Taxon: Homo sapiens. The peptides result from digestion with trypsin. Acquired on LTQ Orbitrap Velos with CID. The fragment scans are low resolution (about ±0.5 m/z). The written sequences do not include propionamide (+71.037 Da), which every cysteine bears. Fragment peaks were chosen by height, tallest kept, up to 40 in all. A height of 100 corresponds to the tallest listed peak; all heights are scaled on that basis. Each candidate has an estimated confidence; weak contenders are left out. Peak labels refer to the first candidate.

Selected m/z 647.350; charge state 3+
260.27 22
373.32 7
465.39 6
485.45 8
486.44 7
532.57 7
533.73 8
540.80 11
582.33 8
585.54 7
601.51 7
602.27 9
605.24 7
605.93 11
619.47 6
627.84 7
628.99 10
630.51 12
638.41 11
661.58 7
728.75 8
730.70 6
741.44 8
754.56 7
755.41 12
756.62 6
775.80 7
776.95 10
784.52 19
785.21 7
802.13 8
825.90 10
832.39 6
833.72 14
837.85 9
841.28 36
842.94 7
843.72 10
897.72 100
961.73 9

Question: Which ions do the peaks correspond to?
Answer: 260.27 is y2 +LQ, 373.32 is y3 +I, 601.51 is y5 +EV, 730.70 is y6 +E, 843.72 is y7 +L, 485.45 is b9^2+, 605.93 is b11^2+ +QL, 784.52 is b14^2+ +EEV, 841.28 is b15^2+ +I, 897.72 is b16^2+ +L, 661.58 is b12-H2O^2+

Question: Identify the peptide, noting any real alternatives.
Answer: KLEDQLQGGQLEEVILQ
Certainty: very high, 99%